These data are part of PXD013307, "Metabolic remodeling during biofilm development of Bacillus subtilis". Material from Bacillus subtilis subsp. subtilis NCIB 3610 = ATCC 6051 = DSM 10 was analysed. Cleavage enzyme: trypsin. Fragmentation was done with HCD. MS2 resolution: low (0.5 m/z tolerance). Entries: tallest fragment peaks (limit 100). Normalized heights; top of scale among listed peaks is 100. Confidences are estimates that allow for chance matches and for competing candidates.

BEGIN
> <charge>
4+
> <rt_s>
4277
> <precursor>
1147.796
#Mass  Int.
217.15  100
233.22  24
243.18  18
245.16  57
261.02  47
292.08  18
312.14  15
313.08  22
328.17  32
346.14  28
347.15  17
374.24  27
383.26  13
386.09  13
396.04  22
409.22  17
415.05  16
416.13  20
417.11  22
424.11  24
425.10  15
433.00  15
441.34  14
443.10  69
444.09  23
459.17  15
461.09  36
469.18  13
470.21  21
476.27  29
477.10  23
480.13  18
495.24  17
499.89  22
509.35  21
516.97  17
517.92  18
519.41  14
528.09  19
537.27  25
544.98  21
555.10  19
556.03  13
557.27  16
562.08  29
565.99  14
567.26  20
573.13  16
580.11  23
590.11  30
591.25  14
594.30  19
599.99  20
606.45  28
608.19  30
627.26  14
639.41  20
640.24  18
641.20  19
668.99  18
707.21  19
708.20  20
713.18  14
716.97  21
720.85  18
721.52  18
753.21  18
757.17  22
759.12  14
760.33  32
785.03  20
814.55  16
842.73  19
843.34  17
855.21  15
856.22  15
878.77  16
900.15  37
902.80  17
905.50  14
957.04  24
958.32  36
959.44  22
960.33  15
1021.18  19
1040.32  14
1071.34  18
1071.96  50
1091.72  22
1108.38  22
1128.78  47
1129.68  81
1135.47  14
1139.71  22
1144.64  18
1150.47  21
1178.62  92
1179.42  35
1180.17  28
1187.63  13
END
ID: MIESFPYYLGLSENAIQYLVDTELDDKPQAADSGTIC[Carbamidomethyl]HQR
Confidence in the match: 99%
Alternative assignments: none
Intensity explained: 29%
Source protein: Endospore coat-associated protein YutH (yutH, O32123)
Organism: Bacillus subtilis
Residues whose order the peaks leave open: M1-I2, P6-L19, D21-L24, D25-D32, S33-T35, C37-R40
Fragment annotation: 217.15 [a2]; 245.16 [b2]; 346.14 [a3]; 374.24 [b3]; 443.10 [b4-H2O]; 444.09 [b4-H2O iso1]; 461.09 [b4]; 590.11 [b5-H2O]; 591.25 [b5-H2O iso1]; 599.99 [y4]; 608.19 [b5]; 713.18 [y5]; 900.15 [y16(2+)]; 958.32 [y8]; 959.44 [y8 iso1]; 1128.78 [y20(2+)]; 1144.64 [y10 or b9]; 1178.62 [y21(2+)]